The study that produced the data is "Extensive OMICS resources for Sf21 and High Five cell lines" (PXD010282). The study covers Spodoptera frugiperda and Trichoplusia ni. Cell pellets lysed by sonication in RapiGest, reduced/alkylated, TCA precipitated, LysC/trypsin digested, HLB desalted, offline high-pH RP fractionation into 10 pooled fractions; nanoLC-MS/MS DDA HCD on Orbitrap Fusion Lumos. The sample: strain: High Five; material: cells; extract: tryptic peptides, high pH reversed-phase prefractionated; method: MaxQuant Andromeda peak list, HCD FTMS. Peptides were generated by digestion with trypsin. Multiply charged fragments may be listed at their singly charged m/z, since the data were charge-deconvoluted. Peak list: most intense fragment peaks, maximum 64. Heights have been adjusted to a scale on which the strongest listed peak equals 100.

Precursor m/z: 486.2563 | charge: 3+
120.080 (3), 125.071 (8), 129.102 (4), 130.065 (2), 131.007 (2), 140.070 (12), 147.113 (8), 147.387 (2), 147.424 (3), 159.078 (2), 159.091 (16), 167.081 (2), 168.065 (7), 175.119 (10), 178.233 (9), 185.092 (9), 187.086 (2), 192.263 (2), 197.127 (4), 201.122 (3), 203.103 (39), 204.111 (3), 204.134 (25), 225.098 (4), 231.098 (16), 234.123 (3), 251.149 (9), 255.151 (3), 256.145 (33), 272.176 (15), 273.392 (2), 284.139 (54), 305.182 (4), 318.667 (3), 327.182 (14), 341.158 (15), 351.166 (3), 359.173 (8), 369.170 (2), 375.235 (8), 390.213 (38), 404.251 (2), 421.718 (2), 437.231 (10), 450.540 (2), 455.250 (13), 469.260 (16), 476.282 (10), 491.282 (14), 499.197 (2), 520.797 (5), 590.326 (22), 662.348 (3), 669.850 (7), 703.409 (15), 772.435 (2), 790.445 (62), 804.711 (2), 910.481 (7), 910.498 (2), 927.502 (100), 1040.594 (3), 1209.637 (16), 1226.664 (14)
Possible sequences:
  TEWIHSLNTSIR (very strong, 99%)
PTMs: none
Chemical formula: C64H101N19O20
Precursor mass error: +0.0 ppm
Explained intensity: 52%
Cleavages seen: 9 of 11
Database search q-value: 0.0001
Protein: Alsin isoform X1 (LOC113501041, A0A7E5WAT5)
Taxon: Trichoplusia ni
Interpreted peaks: y8 927.502, y7 790.445, a2 203.103, y5 590.326, b2 231.098, y10-NH3 1209.637, imm W 159.091, y6 703.409, y10 1226.664, y8-H2O++ 455.250, y1 175.119, internal-WIH 437.231, y4 476.282, internal-IH 251.149, y3 375.235, y8-NH3 910.481, y11-NH3++ 669.850, y9++ 520.797, internal-HS 225.098, internal-SL 201.122, y9 1040.594, y7-H2O 772.435